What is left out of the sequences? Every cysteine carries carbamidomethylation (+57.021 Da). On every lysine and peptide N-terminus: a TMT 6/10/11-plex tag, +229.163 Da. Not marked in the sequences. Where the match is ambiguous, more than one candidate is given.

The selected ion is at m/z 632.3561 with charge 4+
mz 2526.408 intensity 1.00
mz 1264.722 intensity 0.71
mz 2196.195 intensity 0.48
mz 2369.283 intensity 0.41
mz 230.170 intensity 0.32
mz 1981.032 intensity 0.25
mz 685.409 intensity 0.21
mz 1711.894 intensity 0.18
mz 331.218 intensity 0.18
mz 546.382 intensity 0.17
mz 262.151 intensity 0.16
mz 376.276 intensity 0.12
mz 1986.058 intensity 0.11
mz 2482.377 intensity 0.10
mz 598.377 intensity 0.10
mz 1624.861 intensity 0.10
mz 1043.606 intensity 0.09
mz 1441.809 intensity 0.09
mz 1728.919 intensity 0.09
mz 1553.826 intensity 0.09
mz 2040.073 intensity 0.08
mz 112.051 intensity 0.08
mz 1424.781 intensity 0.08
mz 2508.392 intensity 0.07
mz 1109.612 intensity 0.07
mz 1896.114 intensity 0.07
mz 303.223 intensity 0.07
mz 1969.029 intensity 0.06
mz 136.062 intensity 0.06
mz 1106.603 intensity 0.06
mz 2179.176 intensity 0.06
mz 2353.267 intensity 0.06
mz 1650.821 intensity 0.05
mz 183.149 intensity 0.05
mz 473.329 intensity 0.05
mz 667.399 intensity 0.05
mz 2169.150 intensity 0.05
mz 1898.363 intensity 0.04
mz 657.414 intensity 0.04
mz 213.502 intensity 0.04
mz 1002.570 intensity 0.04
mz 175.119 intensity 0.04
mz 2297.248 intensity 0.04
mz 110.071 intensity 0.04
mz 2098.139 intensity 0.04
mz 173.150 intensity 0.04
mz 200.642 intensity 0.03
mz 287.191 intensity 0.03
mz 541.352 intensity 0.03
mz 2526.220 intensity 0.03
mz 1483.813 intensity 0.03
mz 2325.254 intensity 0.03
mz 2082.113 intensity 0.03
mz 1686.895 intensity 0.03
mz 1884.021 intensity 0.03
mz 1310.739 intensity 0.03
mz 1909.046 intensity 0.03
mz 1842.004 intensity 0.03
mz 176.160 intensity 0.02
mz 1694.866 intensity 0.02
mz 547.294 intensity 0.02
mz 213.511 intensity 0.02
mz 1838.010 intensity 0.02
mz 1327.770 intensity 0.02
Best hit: TPLGSISAENQRPREDAVK 99%
Modified residues: only the fixed ones
Chemical formula: C102[13C]8H186N30[15N]2O35
Theoretical neutral mass: 2525.3967 Da
Intensity explained: 60%
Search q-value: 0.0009
From protein: Protein TANC1 (TANC1, Q9C0D5)
Protein positions: 478-496
Observed mass: 2525.395 Da
Stretches of unproven order: P2-L3, S7-E9, Q11-R12, P13-D16, A17-V18
Fragment ions: 2526.408 [prec], 2196.195 [y18], 230.170 [tag ion], 1981.032 [b16], 685.409 [b5], 1711.894 [y13-NH3], 331.218 [b1], 546.382 [y3], 376.276 [y1], 1986.058 [y16], 598.377 [b4], 1624.861 [y12-NH3], 1043.606 [y7], 1441.809 [y10], 1728.919 [y13], 1553.826 [y11-NH3], 1424.781 [y10-NH3], 303.223 [a1], 1969.029 [y16-NH3], 2179.176 [y18-NH3], 667.399 [b5-H2O], 657.414 [a5], 541.352 [b3], 1483.813 [b12], 2082.113 [y17-NH3], 1310.739 [y9-NH3], 1842.004 [y14], 1327.770 [y9]

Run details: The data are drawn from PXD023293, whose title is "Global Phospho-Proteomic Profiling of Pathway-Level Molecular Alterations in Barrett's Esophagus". The sample was prepared from Homo sapiens. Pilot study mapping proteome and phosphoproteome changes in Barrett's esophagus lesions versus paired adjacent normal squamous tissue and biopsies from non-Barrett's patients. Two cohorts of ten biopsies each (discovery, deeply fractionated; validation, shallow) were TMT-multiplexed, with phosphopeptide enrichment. Recorded for this sample: material: esophageal biopsy; multiplexed: Barrett's esophagus, paired adjacent normal and non-Barrett's control biopsies. Protease for the digest: trypsin. The mass spectrometer was Q Exactive HF-X. Fragments with a clear isotope pattern were recalculated as singly charged ions.